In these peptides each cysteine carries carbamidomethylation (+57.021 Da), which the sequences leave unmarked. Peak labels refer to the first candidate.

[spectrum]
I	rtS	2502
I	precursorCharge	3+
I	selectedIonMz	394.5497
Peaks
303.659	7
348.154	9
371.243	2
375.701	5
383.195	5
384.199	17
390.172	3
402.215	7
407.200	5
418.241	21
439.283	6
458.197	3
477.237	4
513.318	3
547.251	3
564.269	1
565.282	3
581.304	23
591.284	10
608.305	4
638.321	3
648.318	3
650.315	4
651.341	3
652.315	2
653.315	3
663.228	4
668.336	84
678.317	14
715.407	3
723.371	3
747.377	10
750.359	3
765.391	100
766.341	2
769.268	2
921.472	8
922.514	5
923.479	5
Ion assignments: 418.241 y_3 +KDR | 581.304 y_4 +Y | 668.336 y_5 +S | 765.391 y_6 +P | 383.195 y_6^2 | 921.472 y_8 +GV | 564.269 y_4-17 | 747.377 y_6-18 | 348.154 int PSY
Best hit: FLGVPSYKDR - 99%
Mass error: +2.7 ppm

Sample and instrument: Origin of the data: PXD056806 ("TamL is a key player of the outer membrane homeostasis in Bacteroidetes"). Sample source (organism): Flavobacterium johnsoniae. The sample: medium: CYE medium. The sample was digested using trypsin. The mass spectrometer was timsTOF Pro.